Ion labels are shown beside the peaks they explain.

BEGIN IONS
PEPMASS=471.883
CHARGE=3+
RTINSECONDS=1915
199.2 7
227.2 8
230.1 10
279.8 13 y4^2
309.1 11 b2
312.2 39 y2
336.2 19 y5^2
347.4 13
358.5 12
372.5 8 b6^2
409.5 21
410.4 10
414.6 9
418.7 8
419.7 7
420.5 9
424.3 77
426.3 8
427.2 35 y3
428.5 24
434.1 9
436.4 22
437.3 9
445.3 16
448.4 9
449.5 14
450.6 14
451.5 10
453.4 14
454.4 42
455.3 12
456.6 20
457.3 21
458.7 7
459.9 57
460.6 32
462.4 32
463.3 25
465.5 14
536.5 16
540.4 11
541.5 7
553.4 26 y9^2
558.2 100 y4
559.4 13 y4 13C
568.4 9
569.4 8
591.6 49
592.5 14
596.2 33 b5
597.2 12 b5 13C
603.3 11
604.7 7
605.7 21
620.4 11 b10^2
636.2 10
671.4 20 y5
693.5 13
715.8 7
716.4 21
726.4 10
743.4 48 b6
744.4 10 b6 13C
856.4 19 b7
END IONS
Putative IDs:
- (cam)-NHGTEFLMDHR | weak, 60%
- NH(cam)GTEFLMDHR | very weak, 10%
Neutral mass: 1412.627 Da

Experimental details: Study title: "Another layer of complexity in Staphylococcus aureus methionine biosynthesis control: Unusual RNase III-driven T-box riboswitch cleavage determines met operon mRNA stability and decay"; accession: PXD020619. Sample source (organism): Staphylococcus aureus subsp. aureus str. Newman. Sample details: strain: Newman; material: cells; medium: chemically defined medium without methionine; treatment: methionine addition after methionine deprivation; dose: 10 mM methionine; time: 240 min after methionine addition; method: Orbitrap Elite, label-free. Digestion was done with trypsin. Tandem mass spectra were obtained by CID. Fragment tolerance: 0.5 m/z.